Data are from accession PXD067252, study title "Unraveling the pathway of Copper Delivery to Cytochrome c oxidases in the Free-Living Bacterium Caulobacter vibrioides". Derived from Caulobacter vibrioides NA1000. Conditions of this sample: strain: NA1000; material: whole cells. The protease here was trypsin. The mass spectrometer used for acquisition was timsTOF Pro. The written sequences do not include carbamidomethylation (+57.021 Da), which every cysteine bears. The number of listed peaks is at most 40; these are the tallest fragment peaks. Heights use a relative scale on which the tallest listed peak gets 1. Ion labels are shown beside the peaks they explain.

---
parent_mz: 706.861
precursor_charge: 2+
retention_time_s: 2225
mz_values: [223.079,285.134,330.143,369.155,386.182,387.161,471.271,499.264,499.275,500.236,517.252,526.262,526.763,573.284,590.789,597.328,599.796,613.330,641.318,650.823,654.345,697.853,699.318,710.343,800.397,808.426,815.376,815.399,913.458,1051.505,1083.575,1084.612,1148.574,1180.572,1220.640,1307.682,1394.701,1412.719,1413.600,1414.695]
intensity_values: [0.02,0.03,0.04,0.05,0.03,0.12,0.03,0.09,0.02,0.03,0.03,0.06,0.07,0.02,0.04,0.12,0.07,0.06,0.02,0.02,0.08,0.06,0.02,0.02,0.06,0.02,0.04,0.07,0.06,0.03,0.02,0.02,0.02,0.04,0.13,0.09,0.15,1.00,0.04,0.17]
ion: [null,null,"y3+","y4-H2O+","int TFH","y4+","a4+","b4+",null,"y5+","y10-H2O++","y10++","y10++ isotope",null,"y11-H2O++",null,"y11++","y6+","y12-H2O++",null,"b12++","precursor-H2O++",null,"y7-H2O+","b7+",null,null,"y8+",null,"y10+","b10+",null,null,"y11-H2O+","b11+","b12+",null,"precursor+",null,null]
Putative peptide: LTFHVSDIIGHSS, firm, 99%
Monoisotopic mass: 1411.7096 Da; Cleavages seen: 10 of 12; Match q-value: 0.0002; Protein match: Methyltransferase (CCNA_01056, A0A0H3C6D5); Protein positions: 292-304; Specificity: one end was not made by the enzyme